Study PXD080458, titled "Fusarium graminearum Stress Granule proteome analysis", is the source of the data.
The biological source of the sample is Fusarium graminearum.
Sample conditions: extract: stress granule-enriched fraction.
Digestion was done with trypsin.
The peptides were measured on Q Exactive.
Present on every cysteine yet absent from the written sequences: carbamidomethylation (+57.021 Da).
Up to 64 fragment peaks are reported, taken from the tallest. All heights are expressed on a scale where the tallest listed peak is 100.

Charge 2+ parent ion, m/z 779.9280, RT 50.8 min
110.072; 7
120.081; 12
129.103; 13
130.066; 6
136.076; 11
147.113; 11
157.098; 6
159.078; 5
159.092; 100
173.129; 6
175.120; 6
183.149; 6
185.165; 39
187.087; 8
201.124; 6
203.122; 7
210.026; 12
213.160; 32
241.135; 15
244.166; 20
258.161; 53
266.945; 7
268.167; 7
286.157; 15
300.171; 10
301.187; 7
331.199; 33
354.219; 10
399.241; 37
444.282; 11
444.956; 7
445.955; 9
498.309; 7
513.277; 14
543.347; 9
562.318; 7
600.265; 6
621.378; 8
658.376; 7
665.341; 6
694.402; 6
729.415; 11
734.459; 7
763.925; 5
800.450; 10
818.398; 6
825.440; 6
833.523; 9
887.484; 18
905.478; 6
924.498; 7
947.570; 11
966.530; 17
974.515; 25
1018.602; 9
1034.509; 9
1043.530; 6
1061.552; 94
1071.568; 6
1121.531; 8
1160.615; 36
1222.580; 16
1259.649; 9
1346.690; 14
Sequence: VIWVSSSAADVLSPK
Estimated confidence: very strong, 99%
Next best: none found
Chemical formula: C71H115N17O22; Matched intensity: 67%; Species: Gibberella zeae; Order not fixed by the main ion series: V1-I2
Fragment annotation: y1+ = 147.113 | y2+ = 244.166 | y3+ = 331.199 | y4+ = 444.282 | y5+ = 543.347 | y6+ = 658.376 | y7+ = 729.415 | y8+ = 800.450 | y9+ = 887.484 | y10+ = 974.515 | y11+ = 1061.552 | y12+ = 1160.615 | y13+ = 1346.690 | b2+ = 213.160 | b3+ = 399.241 | b4+ = 498.309 | y1-H2O+ = 129.103 | y11-H2O+ = 1043.530 | y13-NH3++ = 665.341 | a2+ = 185.165 | internal SA = 159.078 | internal LS-CO = 173.129 | internal LS = 201.124 | internal WV-CO = 258.161 | internal WV = 286.157 | internal IW = 300.171 | imm W = 159.092